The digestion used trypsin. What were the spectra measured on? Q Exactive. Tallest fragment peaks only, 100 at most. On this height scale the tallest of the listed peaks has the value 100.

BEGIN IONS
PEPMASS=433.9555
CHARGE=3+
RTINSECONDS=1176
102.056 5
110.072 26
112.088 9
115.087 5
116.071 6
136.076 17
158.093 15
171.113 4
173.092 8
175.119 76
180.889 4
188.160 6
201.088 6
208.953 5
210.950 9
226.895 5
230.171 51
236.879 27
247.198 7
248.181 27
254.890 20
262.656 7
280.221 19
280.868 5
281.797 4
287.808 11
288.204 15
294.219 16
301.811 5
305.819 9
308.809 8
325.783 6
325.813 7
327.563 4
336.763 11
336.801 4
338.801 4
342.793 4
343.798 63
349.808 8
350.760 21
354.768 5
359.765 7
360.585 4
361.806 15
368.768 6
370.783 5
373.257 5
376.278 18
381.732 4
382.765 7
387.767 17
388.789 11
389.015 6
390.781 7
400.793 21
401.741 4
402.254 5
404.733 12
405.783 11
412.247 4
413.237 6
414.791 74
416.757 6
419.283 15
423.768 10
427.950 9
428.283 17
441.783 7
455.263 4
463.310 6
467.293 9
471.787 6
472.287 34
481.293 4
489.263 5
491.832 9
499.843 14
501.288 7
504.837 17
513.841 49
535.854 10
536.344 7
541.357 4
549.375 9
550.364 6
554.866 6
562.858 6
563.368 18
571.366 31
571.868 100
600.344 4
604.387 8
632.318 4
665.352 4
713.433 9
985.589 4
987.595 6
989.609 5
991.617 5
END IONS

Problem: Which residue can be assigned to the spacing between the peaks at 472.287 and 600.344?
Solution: Gap 128.057: glutamine (Q), residue mass 128.059.

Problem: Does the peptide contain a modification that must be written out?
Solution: Yes, specifically a TMT 6/10/11-plex tag on the N-terminus and a TMT 6/10/11-plex tag on K1.

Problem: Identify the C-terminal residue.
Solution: That is arginine (R).

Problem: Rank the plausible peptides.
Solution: (tmt)-K(tmt)LQPTVR (near certain)

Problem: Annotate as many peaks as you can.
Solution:
mz,ion
175.119,y_1
414.791,b_3++
230.171,tag ion
513.841,b_5++
472.287,y_4
350.760,b_2++
563.368,b_6++
428.283,precursor-NH3+++
504.837,b_5-H2O++
294.219,b_1++
158.093,y_1-NH3
405.783,b_3-H2O++
112.088,imm(R-NH3)
713.433,y_6
427.950,precursor-H2O+++
463.310,b_4++
554.866,b_6-NH3++
455.263,y_4-NH3
600.344,y_5

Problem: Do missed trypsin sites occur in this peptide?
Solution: The peptide has 1, after K1.

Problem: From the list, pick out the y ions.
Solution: y1, y4, y5 and y6.

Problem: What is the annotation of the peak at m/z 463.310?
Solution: Peak m/z 463.310 -> b_4++: the first 4 residues (KLQP), charge 2+.